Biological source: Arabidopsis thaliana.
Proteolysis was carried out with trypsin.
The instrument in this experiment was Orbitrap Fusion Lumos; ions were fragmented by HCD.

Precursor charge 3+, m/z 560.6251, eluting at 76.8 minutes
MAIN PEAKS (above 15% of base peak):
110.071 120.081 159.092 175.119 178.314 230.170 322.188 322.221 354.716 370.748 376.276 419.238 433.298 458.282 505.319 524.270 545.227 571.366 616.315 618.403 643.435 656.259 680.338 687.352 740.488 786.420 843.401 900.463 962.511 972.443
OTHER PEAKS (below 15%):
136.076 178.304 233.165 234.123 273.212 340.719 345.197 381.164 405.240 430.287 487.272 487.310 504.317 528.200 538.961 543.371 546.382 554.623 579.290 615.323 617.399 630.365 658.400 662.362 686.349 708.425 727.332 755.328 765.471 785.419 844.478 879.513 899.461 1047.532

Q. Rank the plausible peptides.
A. [TMT6plex]-DILHEYTQEFR
Confidence: firm, 99%
Alternatives: none in contention

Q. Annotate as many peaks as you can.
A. immonium H (110.071), immonium F (120.081), immonium Y (136.076), y1 (175.119), whole tag (230.170), y2 (322.188), b1 (345.197), b4(2+) (354.716), b5(2+) (419.238), a2 (430.287), b2 (458.282), a3 (543.371), parent-H2O(3+) (554.623), b3 (571.366), y4 (579.290), b8(2+) (615.323), y5 (680.338), b4 (708.425), y6 (843.401), y7 (972.443)

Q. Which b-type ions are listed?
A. b1, b2, b3, b4, b5 and b8.